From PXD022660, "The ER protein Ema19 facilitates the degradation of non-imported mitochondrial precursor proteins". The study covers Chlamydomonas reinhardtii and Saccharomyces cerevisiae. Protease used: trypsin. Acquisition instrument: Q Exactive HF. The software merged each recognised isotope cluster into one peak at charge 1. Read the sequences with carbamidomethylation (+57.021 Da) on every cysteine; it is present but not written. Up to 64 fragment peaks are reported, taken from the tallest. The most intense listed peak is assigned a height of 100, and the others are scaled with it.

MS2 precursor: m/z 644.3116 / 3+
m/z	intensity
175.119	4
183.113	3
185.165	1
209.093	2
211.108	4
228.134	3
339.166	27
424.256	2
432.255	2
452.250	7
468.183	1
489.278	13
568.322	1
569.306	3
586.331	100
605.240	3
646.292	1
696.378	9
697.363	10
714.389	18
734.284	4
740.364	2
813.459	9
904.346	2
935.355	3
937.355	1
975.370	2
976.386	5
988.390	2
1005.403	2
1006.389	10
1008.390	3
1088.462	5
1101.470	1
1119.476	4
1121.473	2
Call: GGGGGGGVLVDGMDASGPGSGLR at M+1
Match probability: 0.55
Observed mass: 1929.913 Da (M+1 peak)
Annotation: y(1) (175.119) | y(4) (432.255) | y(5) (489.278) | y(6) (586.331) | y(6)-H2O (568.322) | y(6)-NH3 (569.306)